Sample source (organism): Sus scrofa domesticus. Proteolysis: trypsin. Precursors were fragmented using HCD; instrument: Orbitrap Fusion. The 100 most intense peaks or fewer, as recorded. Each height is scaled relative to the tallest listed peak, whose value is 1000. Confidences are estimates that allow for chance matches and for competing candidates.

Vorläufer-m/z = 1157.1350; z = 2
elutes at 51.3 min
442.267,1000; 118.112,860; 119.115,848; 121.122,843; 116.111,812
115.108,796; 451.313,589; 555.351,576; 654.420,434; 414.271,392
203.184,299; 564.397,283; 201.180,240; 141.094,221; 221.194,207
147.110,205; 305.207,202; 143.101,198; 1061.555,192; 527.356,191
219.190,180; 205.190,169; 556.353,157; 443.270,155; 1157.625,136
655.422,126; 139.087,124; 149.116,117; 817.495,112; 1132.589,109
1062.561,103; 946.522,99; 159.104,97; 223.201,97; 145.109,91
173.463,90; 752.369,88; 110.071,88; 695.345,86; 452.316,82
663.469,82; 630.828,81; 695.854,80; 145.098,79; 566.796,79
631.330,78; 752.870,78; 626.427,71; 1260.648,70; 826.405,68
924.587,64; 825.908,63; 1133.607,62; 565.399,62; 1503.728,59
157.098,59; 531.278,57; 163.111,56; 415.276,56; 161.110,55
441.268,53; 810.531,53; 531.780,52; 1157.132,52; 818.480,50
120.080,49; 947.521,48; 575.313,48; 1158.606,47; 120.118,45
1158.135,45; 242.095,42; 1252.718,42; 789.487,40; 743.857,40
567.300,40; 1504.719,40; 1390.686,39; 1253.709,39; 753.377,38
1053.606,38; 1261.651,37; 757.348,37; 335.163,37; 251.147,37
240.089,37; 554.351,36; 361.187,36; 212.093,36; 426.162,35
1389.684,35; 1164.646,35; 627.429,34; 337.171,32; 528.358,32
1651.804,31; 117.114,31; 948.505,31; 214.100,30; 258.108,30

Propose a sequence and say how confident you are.
[iTRAQ8plex]-HLVYEDAQENFVLK[iTRAQ8plex]
ID confidence: confident, 99%

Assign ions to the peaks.
* 451.313 = y1
* 564.397 = y2
* 663.469 = y3
* 810.531 = y4
* 924.587 = y5
* 1053.606 = y6
* 1252.718 = y8
* 442.267 = b1
* 555.351 = b2
* 654.420 = b3
* 817.495 = b4
* 946.522 = b5
* 1061.555 = b6
* 1132.589 = b7
* 566.796 = b7(2+)
* 1260.648 = b8
* 630.828 = b8(2+)
* 1389.684 = b9
* 695.345 = b9(2+)
* 1503.728 = b10
* 752.369 = b10(2+)
* 825.908 = b11(2+)
* 1164.646 = y7-NH3
* 743.857 = b10-NH3(2+)
* 414.271 = a1
* 527.356 = a2
* 626.427 = a3
* 789.487 = a4
* 1157.132 = precursor(2+)
* 258.108 = internal-QE
* 361.187 = internal-NFV
* 110.071 = immonium H
* 115.108 = reporter
* 116.111 = reporter
* 117.114 = reporter
* 118.112 = reporter
* 119.115 = reporter
* 120.118 = reporter
* 121.122 = reporter
* 415.276 = a1+i
* 443.270 = b1+i
* 452.316 = y1+i
* 528.358 = a2+i
* 556.353 = b2+i
* 565.399 = y2+i
* 567.300 = b7(2+)+i
* 627.429 = a3+i
* 631.330 = b8(2+)+i
* 655.422 = b3+i
* 752.870 = b10(2+)+i
* 753.377 = b10(2+)+2i
* 826.405 = b11(2+)+i
* 947.521 = b5+i
* 1062.561 = b6+i
* 1157.625 = precursor(2+)+i
* 1158.135 = precursor(2+)+2i
* 1261.651 = b8+i
* 1390.686 = b9+i
* 1504.719 = b10+i

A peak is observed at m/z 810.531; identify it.
m/z 810.531 is identified as y4, representing the last 4 residues (FVLK), charge 1+.